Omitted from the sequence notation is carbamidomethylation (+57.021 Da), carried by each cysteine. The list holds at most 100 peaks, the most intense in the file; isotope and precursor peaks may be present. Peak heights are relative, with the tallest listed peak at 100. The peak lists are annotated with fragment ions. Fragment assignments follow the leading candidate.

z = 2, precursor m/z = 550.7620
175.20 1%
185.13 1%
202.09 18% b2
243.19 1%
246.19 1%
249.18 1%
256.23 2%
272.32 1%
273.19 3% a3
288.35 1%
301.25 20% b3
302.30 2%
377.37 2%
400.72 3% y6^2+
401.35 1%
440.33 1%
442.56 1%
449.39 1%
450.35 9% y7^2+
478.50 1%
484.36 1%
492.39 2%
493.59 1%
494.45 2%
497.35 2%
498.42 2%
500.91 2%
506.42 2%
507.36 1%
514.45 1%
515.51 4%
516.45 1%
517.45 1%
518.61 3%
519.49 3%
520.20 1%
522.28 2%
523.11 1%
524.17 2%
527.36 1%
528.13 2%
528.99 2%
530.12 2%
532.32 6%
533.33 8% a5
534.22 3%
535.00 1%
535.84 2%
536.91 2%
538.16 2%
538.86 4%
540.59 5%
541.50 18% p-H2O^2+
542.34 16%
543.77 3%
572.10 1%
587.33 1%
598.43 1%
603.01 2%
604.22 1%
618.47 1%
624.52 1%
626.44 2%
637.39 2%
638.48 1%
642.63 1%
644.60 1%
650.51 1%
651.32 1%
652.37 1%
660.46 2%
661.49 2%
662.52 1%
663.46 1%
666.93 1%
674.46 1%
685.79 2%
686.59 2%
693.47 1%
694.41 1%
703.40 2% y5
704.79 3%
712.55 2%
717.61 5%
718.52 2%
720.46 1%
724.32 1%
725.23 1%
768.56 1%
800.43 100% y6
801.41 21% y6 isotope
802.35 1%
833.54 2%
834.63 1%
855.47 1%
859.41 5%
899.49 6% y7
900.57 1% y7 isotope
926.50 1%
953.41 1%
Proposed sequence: SNVPYYMAR (0.99)
Molecular formula: C49H73N13O14S
Intensity explained: 55%
Cleavage: one end was not made by the enzyme
Stretches of unproven order: S1-N2, Y5-R9

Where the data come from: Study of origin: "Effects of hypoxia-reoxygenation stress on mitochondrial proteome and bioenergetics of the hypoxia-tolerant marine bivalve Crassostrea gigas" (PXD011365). Sample origin: Magallana gigas. The sample: material: gill mitochondria; extract: phosphoprotein-enriched mitochondrial proteins. The proteins were cleaved with trypsin. Fragmentation used: CID. Expect fragment mass errors of up to 0.5 m/z.